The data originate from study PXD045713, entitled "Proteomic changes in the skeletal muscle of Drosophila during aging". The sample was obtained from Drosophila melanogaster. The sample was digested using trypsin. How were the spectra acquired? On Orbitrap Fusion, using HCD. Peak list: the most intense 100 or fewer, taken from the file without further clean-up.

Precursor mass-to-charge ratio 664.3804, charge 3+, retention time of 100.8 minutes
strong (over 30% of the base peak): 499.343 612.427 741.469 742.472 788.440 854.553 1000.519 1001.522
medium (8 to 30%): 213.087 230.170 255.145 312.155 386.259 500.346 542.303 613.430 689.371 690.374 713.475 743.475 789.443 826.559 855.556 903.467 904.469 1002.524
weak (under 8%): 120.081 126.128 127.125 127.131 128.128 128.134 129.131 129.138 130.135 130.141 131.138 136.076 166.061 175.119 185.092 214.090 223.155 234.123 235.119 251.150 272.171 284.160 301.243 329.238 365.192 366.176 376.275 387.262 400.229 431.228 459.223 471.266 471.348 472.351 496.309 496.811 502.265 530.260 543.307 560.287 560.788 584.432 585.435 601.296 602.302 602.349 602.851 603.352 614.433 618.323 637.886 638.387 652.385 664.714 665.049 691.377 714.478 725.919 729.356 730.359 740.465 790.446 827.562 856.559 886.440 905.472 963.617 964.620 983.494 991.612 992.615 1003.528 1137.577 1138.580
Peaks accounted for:
  120.081 imm(F)
  126.128 reporter ion
  127.125 reporter ion
  127.131 reporter ion
  128.128 reporter ion
  128.134 reporter ion
  129.131 reporter ion
  129.138 reporter ion
  130.135 reporter ion
  130.141 reporter ion
  131.138 reporter ion
  175.119 y1
  185.092 int(PD-CO)
  213.087 int(PD)
  214.090 int(PD) isotope
  223.155 int(LH-CO)
  230.170 cleaved tag
  235.119 int(HP)
  251.150 int(LH)
  255.145 y2-NH3
  272.171 y2
  301.243 a1
  312.155 int(PDV)
  329.238 b1
  386.259 b2
  387.262 b2 isotope
  400.229 y3
  459.223 int(PDVF)
  471.266 y4
  471.348 a3
  472.351 a3 isotope
  496.309 b7²⁺
  496.811 b7²⁺ isotope
  499.343 b3
  500.346 b3 isotope
  530.260 int(PDVFA)
  542.303 y5
  543.307 y5 isotope
  560.287 y10-H2O²⁺
  560.788 y10-H2O²⁺ isotope
  584.432 a4
  585.435 a4 isotope
  601.296 int(PDVFAA)
  602.302 int(PDVFAA) isotope
  602.349 b9²⁺
  602.851 b9²⁺ isotope
  603.352 b9²⁺ 2nd isotope
  612.427 b4
  613.430 b4 isotope
  614.433 b4 2nd isotope
  689.371 y6
  690.374 y6 isotope
  691.377 y6 2nd isotope
  713.475 a5
  714.478 a5 isotope
  741.469 b5
  742.472 b5 isotope
  743.475 b5 2nd isotope
  788.440 y7
  789.443 y7 isotope
  790.446 y7 2nd isotope
  826.559 a6
  827.562 a6 isotope
  854.553 b6
  855.556 b6 isotope
  856.559 b6 2nd isotope
  886.440 y8-NH3
  903.467 y8
  904.469 y8 isotope
  905.472 y8 2nd isotope
  963.617 a7
  964.620 a7 isotope
  983.494 y9-NH3
  991.612 b7
  992.615 b7 isotope
  1000.519 y9
  1001.522 y9 isotope
  1002.524 y9 2nd isotope
  1003.528 y9 3rd isotope
  1137.577 y10
  1138.580 y10 isotope
Peptide: [+229.1629]-VGLIELHPDVFAAQPR (prob. 0.99)
Theoretical neutral mass: 1990.1203 Da
Explained intensity: 95%
Backbone bonds with an ion: 15 of 15
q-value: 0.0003
Precursor neutral mass: 1990.119 Da